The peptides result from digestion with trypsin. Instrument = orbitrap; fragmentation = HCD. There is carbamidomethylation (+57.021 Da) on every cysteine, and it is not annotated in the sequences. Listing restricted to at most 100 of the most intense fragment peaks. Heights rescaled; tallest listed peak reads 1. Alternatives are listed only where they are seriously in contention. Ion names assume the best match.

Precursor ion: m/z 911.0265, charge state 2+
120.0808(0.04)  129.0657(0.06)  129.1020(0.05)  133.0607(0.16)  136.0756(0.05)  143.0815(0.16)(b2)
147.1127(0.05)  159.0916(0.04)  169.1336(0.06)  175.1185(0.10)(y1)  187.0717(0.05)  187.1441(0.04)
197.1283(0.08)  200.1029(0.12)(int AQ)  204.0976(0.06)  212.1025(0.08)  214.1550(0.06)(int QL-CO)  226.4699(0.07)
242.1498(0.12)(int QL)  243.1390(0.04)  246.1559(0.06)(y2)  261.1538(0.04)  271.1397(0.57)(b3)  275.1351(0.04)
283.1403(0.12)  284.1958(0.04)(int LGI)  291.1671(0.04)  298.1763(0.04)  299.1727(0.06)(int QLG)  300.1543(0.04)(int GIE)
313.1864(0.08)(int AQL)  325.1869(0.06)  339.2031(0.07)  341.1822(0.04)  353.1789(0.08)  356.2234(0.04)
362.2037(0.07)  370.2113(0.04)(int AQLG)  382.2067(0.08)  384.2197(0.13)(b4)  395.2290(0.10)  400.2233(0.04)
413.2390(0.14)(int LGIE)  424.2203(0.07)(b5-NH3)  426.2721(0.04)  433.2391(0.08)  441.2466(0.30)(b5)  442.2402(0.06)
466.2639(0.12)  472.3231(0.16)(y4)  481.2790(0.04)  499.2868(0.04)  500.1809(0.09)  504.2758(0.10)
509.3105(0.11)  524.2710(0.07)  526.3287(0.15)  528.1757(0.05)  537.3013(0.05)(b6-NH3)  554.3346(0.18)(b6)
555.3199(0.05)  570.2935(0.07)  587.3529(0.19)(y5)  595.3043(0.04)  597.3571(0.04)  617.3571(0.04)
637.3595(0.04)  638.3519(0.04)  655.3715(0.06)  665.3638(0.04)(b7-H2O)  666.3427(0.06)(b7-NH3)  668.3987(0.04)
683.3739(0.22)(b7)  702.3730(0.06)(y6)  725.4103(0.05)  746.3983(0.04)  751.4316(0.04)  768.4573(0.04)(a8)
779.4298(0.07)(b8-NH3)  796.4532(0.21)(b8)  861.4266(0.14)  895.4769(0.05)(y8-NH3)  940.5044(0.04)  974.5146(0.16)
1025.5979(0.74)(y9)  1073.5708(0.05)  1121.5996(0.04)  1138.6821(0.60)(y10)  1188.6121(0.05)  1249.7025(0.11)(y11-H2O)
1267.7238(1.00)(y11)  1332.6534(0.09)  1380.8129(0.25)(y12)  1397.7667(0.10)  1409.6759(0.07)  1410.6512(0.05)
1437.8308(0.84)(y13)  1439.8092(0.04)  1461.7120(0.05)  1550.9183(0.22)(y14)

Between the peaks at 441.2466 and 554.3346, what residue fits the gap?
It works out to 113.0880, which fits leucine or isoleucine (L/I) (residue mass 113.0841).

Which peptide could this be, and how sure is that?
AAQLGIELLPLDDLLAR (prob. 99%)

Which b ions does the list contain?
b2, b3, b4, b5, b6, b7 and b8.

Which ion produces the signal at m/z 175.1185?
What appears at m/z 175.1185 is y1, namely the last residue (R), charge 1+.

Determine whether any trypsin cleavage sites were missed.
None were missed.

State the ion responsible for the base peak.
Peak at m/z 1267.7238, assigned y11: the last 11 residues (ELLPLDDLLAR), charge 1+.